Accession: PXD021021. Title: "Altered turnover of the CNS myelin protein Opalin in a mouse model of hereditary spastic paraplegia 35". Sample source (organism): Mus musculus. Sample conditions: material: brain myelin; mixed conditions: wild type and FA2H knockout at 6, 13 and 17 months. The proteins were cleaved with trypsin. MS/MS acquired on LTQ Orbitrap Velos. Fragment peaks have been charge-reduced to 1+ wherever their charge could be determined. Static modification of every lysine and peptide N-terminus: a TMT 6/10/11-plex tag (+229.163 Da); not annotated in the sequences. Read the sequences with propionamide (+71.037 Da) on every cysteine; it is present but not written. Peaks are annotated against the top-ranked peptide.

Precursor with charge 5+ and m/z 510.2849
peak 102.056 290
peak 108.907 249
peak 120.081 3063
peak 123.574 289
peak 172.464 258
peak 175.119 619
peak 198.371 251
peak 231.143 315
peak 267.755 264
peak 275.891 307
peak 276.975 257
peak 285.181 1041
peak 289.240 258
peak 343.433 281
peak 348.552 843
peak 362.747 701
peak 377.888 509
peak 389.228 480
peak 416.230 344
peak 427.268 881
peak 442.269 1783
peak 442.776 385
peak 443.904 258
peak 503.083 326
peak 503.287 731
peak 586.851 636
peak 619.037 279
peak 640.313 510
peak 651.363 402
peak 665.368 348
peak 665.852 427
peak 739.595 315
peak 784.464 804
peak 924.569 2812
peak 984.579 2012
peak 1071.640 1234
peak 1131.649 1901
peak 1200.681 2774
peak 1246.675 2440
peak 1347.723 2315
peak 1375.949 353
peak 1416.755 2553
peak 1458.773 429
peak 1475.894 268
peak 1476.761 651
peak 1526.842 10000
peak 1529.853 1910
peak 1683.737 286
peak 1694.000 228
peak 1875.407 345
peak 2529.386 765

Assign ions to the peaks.
175.119 [y1 +R] | 784.464 [y4 +HKD] | 442.269 [y5^2 +V] | 984.579 [y6 +T] | 1131.649 [y7 +F] | 377.888 [y7^3] | 1246.675 [y8 +D] | 416.230 [y8^3] | 1347.723 [y9 +T] | 1476.761 [y10 +E] | 362.747 [b2^2 +KH] | 427.268 [b3^2 +E] | 285.181 [b3^3] | 924.569 [b4 +A] | 1071.640 [b5 +F] | 1200.681 [b6 +E] | 651.363 [b7^2 +T] | 1416.755 [b8 +D] | 665.852 [y9-17^2] | 102.056 [imm(E)] | 120.081 [imm(F)]

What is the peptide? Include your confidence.
KHEAFETDFTVHKDR
Assignment confidence: 0.99

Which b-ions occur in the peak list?
b2, b3, b4, b5, b6, b7 and b8.

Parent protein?
Spectrin alpha chain, non-erythrocytic 1 (Sptan1, P16546), residues 1911 to 1925.

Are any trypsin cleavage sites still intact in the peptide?
Uncut after K1 and K13; total 2.

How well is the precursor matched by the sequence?
A theoretical m/z of 510.2843 puts the error at +1.2 ppm.